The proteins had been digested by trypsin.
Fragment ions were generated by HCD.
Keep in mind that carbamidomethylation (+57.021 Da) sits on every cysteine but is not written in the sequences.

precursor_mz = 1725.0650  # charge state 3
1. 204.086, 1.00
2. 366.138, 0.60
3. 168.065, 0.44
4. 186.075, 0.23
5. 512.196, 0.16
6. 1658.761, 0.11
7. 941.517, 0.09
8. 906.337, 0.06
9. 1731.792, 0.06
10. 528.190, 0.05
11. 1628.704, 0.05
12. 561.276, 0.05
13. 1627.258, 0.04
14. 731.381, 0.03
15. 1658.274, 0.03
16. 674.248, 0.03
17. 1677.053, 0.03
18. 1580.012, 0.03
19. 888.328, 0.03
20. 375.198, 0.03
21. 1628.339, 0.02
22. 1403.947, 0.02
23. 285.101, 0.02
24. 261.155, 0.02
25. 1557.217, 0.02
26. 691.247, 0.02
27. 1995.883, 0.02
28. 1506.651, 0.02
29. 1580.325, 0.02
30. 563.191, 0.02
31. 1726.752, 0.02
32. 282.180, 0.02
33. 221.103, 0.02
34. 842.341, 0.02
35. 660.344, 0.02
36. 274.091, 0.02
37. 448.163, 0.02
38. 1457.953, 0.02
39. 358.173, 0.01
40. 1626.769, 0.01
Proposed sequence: no peptide assigned
Measured neutral mass: 5172.173 Da